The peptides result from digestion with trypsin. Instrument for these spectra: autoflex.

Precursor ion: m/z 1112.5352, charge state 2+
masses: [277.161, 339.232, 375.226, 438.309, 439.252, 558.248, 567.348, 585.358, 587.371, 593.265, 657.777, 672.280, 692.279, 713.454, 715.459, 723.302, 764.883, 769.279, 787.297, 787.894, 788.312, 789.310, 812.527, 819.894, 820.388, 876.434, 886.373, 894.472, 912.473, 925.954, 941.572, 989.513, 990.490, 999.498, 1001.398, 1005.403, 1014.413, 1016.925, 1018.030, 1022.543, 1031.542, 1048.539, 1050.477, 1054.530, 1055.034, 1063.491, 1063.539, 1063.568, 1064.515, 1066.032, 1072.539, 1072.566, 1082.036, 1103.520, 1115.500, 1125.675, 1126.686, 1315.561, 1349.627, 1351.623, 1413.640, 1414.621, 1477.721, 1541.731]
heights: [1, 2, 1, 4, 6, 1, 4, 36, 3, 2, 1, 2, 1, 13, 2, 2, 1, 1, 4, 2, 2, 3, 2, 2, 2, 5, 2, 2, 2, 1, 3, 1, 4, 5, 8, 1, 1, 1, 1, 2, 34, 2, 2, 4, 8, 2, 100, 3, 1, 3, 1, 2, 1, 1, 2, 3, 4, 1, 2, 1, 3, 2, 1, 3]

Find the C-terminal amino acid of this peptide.
K (lysine).

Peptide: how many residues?
The peptide has 18 residues.

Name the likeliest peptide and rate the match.
#1 [+42.0106]-S[+79.9663]REM[+15.9949]QDVDLAEVKPLVEK (0.99)

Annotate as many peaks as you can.
1063.54 -> p-H3PO4++, 585.36 -> y5, 713.45 -> y6, 1001.40 -> b8-H3PO4, 439.25 -> internal PLVE, 999.50 -> y17-NH3++, 876.43 -> b15-H3PO4++, 787.30 -> b6-H3PO4, 567.35 -> y5-H2O, 990.49 -> b17-H3PO4++, 1126.69 -> y10 isotope, 438.31 -> internal VKPL, 1125.68 -> y10, 1541.73 -> b13-H3PO4, 1413.64 -> b12-H3PO4, 941.57 -> y8, 812.53 -> y7, 672.28 -> b5-H3PO4, 886.37 -> b7-H3PO4, 820.39 -> b14-H3PO4++ isotope, 819.89 -> b14-H3PO4++, 593.27 -> b10-H3PO4++, 657.78 -> b11-H3PO4++, 925.95 -> b16-H3PO4++, 1103.52 -> p-H2O++, 375.23 -> y3

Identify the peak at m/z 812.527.
For m/z 812.527, the assignment is y7: the last 7 residues (VKPLVEK), charge 1+.

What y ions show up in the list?
y3, y5, y6, y7, y8 and y10.

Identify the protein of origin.
Protein NDRG1 (NDRG1, Q92597), residues 2 to 19.